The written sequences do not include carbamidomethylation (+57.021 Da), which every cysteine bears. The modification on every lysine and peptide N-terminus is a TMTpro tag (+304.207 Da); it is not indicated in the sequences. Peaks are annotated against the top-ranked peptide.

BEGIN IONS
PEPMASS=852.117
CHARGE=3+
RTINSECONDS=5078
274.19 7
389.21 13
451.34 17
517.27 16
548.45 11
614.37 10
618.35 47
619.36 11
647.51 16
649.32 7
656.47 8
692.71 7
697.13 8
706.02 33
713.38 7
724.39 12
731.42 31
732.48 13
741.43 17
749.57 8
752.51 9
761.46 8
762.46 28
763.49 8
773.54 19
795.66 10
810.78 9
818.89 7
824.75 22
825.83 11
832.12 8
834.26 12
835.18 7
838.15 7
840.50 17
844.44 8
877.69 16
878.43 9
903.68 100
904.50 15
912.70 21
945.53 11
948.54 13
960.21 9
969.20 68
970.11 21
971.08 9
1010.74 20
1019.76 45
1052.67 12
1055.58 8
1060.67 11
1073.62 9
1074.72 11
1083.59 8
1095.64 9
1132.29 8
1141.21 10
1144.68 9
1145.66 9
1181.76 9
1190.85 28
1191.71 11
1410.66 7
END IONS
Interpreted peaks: 274.19: y2 +VR, 389.21: y3 +D, 517.27: y4 +Q, 618.35: y5 +T, 731.42: y6 +L, 945.53: y8 +TL, 1073.62: y9 +Q, 1144.68: y10 +A, 649.32: b4, 762.46: b5 +I, 948.54: b7 +SV, 1095.64: b8 +M(ox), 548.45: b8^2, 656.47: b10^2 +SE, 1410.66: b11 +V, 706.02: b11^2, 741.43: b12^2 +A, 912.70: b15^2 +QTL, 969.20: b16^2 +L, 1019.76: b17^2 +T, 1083.59: b18^2 +Q, 1141.21: b19^2 +D, 1190.85: b20^2 +V, 713.38: y6-18, 1055.58: y9-18, 647.51: b10-18^2, 903.68: b15-18^2, 960.21: b16-18^2, 1010.74: b17-18^2, 1132.29: b19-18^2, 1181.76: b20-18^2, 619.36: y5 iso1, 732.48: y6 iso1, 763.49: b5 iso1
Leading candidate: TGDAISVM(ox)SEVAQTLLTQDVR
Match confidence: 99%
PTMs: oxidation on M8
Formula: C101[13C]7H185N27[15N]2O39S
Backbone bonds with an ion: 14 of 20
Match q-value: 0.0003
Species: Homo sapiens
Neutral mass: 2553.329 Da
Stretches of unproven order: T1-A4, S6-V7, S9-E10, T14-L15

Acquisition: Organism(s): Homo sapiens. Experimental condition: material: retina (macular punch inferior to fovea); mixed in multiplex: post-mortem interval 12 h and 18 h, 7 donors; fraction: high pH fraction 23% acetonitrile. Peptides were generated by digestion with trypsin. Setup: Orbitrap Eclipse, CID. Fragments were measured at unit resolution, so match them within 0.5 m/z.